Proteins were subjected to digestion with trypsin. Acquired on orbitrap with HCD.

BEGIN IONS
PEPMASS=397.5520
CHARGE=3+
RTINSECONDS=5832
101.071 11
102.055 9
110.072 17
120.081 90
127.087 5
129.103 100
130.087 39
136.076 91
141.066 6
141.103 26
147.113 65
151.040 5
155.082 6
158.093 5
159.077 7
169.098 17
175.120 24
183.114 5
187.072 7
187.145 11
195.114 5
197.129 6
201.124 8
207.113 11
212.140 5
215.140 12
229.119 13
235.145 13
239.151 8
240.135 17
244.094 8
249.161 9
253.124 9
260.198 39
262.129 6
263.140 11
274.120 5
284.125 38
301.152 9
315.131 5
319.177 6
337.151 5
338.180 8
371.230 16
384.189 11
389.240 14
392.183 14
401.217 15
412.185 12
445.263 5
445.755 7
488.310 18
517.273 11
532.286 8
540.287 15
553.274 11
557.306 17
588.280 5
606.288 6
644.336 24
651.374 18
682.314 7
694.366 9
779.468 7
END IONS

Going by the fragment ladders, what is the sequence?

The precursor is at m/z 397.5520, its charge is 3+, and its neutral mass is 1189.634 Da.

y ladder, read from the C-terminal end, beginning with water plus a proton (19.018):
y1 147.113: +128.095 = K
y2 260.198: +113.085 = L/I
y3 389.240: +129.042 = E
y4 488.310: +99.070 = V
y5 651.374: +163.064 = Y
y6 779.468: +128.094 = K
Last y ion to MH+: 411.17 = a gap, left open

Starting from a proton (1.007), the b series reads from the N-terminus:
b2 169.098: +168.091 = a mass that would fit A + P
b3 284.125: +115.027 = D
b4 412.185: +128.060 = Q

These steps get as far as [168.091 Da]DQKYVELK, leaving the gaps open. I and L are not distinguished.

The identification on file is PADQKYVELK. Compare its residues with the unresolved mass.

168.091 Da is PA, whose residues add up to 168.090.
Calculated mass 1189.634 Da; observed 1189.634 Da.

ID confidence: 99%
What each peak is: [(101.071, "immonium Q"), (102.055, "immonium E"), (129.103, "y1-H2O"), (130.087, "y1-NH3"), (136.076, "immonium Y"), (141.103, "a2"), (147.113, "y1"), (159.077, "internal AD-CO"), (169.098, "b2"), (187.072, "internal AD"), (201.124, "internal VE-CO"), (229.119, "internal VE"), (235.145, "internal YV-CO"), (244.094, "internal DQ"), (260.198, "y2"), (262.129, "b5-NH3++"), (263.140, "internal YV"), (284.125, "b3"), (315.131, "internal ADQ"), (371.230, "y3-H2O"), (384.189, "a4"), (389.240, "y3"), (392.183, "internal YVE"), (412.185, "b4"), (445.263, "y7-H2O++"), (445.755, "y7-NH3++"), (488.310, "y4"), (651.374, "y5"), (779.468, "y6")]